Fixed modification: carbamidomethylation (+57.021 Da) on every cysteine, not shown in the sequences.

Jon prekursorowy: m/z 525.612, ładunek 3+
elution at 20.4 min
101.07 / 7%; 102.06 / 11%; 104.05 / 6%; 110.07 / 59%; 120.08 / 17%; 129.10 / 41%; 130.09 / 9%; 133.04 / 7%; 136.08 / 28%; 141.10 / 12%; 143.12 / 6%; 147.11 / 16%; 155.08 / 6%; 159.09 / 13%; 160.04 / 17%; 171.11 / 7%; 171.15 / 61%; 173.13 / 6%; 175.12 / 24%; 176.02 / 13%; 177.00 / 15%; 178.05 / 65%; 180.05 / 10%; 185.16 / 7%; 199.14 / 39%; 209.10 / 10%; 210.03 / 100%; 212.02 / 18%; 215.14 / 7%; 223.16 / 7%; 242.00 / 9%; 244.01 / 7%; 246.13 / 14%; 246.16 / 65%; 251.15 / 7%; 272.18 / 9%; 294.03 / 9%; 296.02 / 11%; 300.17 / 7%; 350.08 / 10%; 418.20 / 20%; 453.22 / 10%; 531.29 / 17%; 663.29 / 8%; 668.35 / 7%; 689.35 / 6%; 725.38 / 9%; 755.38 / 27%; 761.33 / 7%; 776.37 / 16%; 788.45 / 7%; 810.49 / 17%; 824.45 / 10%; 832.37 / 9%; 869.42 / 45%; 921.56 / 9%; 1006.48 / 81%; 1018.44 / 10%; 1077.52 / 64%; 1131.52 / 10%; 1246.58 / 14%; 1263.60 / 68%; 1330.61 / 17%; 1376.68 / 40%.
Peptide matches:
1. VVIWAHNSHLGDAR | 99%
Formula: C70H107N23O19 | Calculated monoisotopic mass: 1573.8114 Da | Matched intensity: 53% | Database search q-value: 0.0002 | Organism: Acanthamoeba castellanii
Peak labels:
101.07 / 7% = ?; 102.06 / 11% = ?; 104.05 / 6% = ?; 110.07 / 59% = H immonium; 120.08 / 17% = ?; 129.10 / 41% = ?; 130.09 / 9% = ?; 133.04 / 7% = ?; 136.08 / 28% = ?; 141.10 / 12% = ?; 143.12 / 6% = int LG-28; 147.11 / 16% = ?; 155.08 / 6% = ?; 159.09 / 13% = W immonium; 160.04 / 17% = ?; 171.11 / 7% = int LG; 171.15 / 61% = a2; 173.13 / 6% = ?; 175.12 / 24% = y1; 176.02 / 13% = ?; 177.00 / 15% = ?; 178.05 / 65% = ?; 180.05 / 10% = ?; 185.16 / 7% = ?; 199.14 / 39% = b2; 209.10 / 10% = int AH; 210.03 / 100% = ?; 212.02 / 18% = ?; 215.14 / 7% = ?; 223.16 / 7% = int HL-28; 242.00 / 9% = ?; 244.01 / 7% = ?; 246.13 / 14% = ?; 246.16 / 65% = y2; 251.15 / 7% = int HL; 272.18 / 9% = int IW-28; 294.03 / 9% = ?; 296.02 / 11% = ?; 300.17 / 7% = int IW; 350.08 / 10% = ?; 418.20 / 20% = y4; 453.22 / 10% = ?; 531.29 / 17% = y5; 663.29 / 8% = ?; 668.35 / 7% = y6; 689.35 / 6% = ?; 725.38 / 9% = ?; 755.38 / 27% = y7; 761.33 / 7% = ?; 776.37 / 16% = ?; 788.45 / 7% = ?; 810.49 / 17% = ?; 824.45 / 10% = ?; 832.37 / 9% = ?; 869.42 / 45% = y8; 921.56 / 9% = ?; 1006.48 / 81% = y9; 1018.44 / 10% = ?; 1077.52 / 64% = y10; 1131.52 / 10% = ?; 1246.58 / 14% = y11-17; 1263.60 / 68% = y11; 1330.61 / 17% = ?; 1376.68 / 40% = y12.

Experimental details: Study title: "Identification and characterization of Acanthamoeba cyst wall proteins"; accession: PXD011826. The sample was obtained from Acanthamoeba castellanii str. Neff. Sample conditions: strain: Neff; material: purified mature cyst walls. Protease used: trypsin.